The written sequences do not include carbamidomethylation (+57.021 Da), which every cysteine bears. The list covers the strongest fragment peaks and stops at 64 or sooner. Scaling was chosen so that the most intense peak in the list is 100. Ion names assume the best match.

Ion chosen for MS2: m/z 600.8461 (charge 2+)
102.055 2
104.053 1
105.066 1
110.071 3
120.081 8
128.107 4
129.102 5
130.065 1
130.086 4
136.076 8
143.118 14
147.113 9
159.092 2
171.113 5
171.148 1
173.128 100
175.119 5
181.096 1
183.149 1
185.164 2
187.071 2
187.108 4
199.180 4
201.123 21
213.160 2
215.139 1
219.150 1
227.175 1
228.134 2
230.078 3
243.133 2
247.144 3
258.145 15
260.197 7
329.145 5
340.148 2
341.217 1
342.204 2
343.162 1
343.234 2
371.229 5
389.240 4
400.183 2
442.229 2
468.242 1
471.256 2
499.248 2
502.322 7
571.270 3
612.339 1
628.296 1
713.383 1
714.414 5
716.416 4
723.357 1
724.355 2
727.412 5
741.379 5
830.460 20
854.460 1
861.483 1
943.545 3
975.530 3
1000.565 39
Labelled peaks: {"102.055": "E immonium", "129.102": "y(1)-H2O", "130.086": "y(1)-NH3", "143.118": "internal IG-CO", "147.113": "y(1)", "171.113": "internal IG", "173.128": "a(2)", "185.164": "internal VL-CO", "201.123": "b(2)", "213.160": "internal VL", "215.139": "internal LE-CO", "228.134": "internal IN", "230.078": "internal ND", "243.133": "internal LE", "258.145": "b(3)", "260.197": "y(2)", "329.145": "internal NDV", "342.204": "internal VLE", "343.162": "internal IND", "343.234": "a(4)", "371.229": "b(4)", "389.240": "y(3)", "400.183": "internal GIND", "442.229": "internal INDV", "468.242": "b(5)-NH3", "502.322": "y(4)", "716.416": "y(6)", "830.460": "y(7)", "943.545": "y(8)", "1000.565": "y(9)"}
Peptide: SIGINDVLEIK
Match confidence: almost certain, 99%
Runners-up: nothing close
Theoretical neutral mass: 1199.6762 Da
Bonds covered: 8 of 10
Source protein: Cleavage and polyadenylation specificity factor subunit 6 (cpsf6, Q6NWC6)
Location: 103-113
Precursor neutral mass: 1199.678 Da
Residues the ladder does not order: S1-I2, D6-V7

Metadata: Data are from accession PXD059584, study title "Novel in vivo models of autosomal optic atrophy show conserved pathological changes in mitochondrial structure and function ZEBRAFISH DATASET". The sample derives from Danio rerio. Digest: trypsin. The measurements were made on Q Exactive. Fragments with a clear isotope pattern were recalculated as singly charged ions.